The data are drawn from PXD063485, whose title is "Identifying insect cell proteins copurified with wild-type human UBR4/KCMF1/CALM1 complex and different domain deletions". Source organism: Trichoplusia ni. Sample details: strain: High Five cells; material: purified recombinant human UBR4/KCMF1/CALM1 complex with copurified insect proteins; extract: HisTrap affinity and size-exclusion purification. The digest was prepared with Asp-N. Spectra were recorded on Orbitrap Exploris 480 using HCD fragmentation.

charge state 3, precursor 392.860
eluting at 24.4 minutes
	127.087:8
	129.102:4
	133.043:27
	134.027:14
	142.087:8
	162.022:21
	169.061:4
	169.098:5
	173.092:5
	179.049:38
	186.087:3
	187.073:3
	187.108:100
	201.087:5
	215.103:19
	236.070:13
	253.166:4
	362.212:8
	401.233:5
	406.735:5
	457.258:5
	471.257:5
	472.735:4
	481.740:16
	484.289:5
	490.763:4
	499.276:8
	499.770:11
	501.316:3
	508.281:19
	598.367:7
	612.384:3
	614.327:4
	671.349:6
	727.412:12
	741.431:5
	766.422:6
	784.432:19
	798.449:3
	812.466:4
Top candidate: DVIRKEAEGC(cam) (prob. 99%)
Modified residues: carbamidomethylation on C10 | Formula: C47H81N15O18S | Theoretical neutral mass: 1175.5605 Da | Share of listed intensity explained: 63% | Bonds covered: 7 of 9 | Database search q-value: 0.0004 | Source protein: Tubulin beta chain (LOC113508948, A0A7E5X5Y1) | Protein positions: 118-127 | Taxon: Trichoplusia ni | Observed mass: 1175.558 Da
Matched peaks: C(cam) immonium 133.043, int. EG-H2O 169.061, int. EA-CO 173.092, y(1) 179.049, int. EG 187.073, a(2) 187.108, int. EA 201.087, b(2) 215.103, y(2) 236.070, b(6)-H2O^2+ 362.212, b(7)^2+ 406.735, b(8)^2+ 471.257, y(8)-H2O^2+ 472.735, y(8)^2+ 481.740, b(4) 484.289, b(9)-H2O^2+ 490.763, b(9)^2+ 499.770, b(5) 612.384, b(6) 741.431, b(7) 812.466